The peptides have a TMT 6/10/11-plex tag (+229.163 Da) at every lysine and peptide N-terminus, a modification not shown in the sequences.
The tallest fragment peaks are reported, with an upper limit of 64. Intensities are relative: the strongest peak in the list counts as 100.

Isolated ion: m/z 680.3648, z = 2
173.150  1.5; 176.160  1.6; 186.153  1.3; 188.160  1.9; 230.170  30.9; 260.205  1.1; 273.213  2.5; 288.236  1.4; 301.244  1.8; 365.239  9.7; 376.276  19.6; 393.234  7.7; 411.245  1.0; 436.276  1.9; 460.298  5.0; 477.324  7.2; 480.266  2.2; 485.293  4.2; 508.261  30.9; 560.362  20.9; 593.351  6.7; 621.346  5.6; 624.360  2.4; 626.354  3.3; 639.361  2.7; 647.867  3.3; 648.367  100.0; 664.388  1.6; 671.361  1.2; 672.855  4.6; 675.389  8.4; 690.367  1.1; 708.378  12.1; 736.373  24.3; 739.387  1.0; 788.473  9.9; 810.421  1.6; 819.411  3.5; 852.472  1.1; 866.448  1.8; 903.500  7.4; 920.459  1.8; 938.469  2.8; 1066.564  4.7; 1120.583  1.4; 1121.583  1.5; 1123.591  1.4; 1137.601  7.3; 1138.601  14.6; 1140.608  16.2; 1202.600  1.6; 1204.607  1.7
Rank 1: YDIDM[Oxidation]TK, 99%
Chemical formula: C54[13C]8H100N10[15N]2O19S
Cleavages seen: 6 of 6
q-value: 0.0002
Protein: NADH dehydrogenase (ubiquinone) 23 kDa subunit (ND-23, Q9VF27)
Position in protein: 150-156
Precursor neutral mass: 1358.715 Da
Residues whose order the peaks leave open: none
Ion assignments: 230.170 is cleaved tag, 365.239 is a1, 376.276 is y1, 393.234 is b1, 460.298 is y2-NH3, 477.324 is y2, 480.266 is a2, 508.261 is b2, 560.362 is y3-CH4SO, 593.351 is a3, 621.346 is b3, 624.360 is y3, 648.367 is prec-CH4SO²⁺, 671.361 is prec-H2O²⁺, 675.389 is y4-CH4SO, 708.378 is a4, 736.373 is b4, 739.387 is y4, 788.473 is y5-CH4SO, 819.411 is b5-CH4SO, 852.472 is y5, 903.500 is y6-CH4SO, 920.459 is b6-CH4SO

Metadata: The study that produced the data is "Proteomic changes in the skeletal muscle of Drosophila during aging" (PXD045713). The sample was obtained from Drosophila melanogaster. The sample: run type: fraction series; strain: w1118; material: thorax (skeletal muscle), male; mixed conditions: age 1 week and 8 weeks; fraction: 15. The peptides result from digestion with trypsin. Note that the data were acquired on Orbitrap Fusion with HCD fragmentation.